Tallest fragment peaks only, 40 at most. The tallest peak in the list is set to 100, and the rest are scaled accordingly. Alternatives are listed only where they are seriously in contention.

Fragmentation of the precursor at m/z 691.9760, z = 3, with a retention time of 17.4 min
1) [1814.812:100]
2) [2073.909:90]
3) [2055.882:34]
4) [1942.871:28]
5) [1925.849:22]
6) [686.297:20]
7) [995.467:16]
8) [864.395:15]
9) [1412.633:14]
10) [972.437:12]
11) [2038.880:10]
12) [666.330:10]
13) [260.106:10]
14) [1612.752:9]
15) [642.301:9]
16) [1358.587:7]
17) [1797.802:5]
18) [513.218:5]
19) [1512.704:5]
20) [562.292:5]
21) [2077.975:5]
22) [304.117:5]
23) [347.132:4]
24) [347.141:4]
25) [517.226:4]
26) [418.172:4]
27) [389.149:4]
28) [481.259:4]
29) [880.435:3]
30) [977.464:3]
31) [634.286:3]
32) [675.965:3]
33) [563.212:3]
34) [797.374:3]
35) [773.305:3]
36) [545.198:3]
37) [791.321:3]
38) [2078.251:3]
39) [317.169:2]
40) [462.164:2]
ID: MQSDTVEC[Carbamidomethyl]KPTMWFTGR 99%
Calculated mass: 2072.9118 Da
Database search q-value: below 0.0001
Protein: Uncharacterized protein (Amuc_1786, B2UMP8)
Residues whose order the peaks leave open: P10-T11, W13-R17
What each peak is: 666.330 (y5), 797.374 (y6), 995.467 (y8), 562.292 (y9++), 642.301 (y10++), 1412.633 (y11), 1612.752 (y13), 864.395 (y14++), 1814.812 (y15), 1942.871 (y16), 260.106 (b2), 347.141 (b3), 462.164 (b4), 563.212 (b5), 791.321 (b7), 977.464 (y8-H2O), 1797.802 (y15-NH3), 1925.849 (y16-NH3), 545.198 (b5-H2O), 773.305 (b7-H2O), 686.297 (parent-NH3+++), 2073.909 (parent), 389.149 (internal VEC[Carbamidomethyl]), 418.172 (internal EC[Carbamidomethyl]K)

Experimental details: This one is from Akkermansia muciniphila ATCC BAA-835. Conditions of this sample: strain: ATCC BAA-835; treatment: monoculture; medium: BHI base medium; material: cell pellet; time: 24 h. Peptides were produced with trypsin as the protease. Spectrometer: timsTOF Pro.